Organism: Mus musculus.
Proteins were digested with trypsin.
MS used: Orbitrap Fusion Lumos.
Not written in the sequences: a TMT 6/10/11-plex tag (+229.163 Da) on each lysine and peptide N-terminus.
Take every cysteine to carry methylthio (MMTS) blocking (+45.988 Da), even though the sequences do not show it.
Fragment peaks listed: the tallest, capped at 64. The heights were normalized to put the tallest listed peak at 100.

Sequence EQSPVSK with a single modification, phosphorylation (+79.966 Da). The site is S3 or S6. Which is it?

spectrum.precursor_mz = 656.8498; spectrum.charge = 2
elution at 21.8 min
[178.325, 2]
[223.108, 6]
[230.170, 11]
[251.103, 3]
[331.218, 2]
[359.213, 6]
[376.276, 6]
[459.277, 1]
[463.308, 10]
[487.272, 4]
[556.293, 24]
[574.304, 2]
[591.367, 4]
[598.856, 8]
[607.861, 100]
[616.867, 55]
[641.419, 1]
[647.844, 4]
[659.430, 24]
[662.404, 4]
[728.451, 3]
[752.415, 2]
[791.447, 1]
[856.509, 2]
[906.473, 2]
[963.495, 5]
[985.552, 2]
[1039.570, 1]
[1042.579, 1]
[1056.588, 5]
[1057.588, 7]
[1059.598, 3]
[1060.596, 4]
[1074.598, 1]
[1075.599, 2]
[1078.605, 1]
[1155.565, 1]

Site = S3; peptide = EQS(+79.97)PVSK. y2 at 463.308 and y4 at 659.430 can be explained by S3 but not by S6.

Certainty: almost certain
Peak assignments:
376.276	y1
463.308	y2
659.430	y4
359.213	b1
487.272	b2
641.419	y4-18
728.451	y5-98
856.509	y6-98
556.293	b3-98
752.415	b5-98
331.218	a1
459.277	a2
607.861	prec-98(2+)
647.844	prec-18(2+)
230.170	whole tag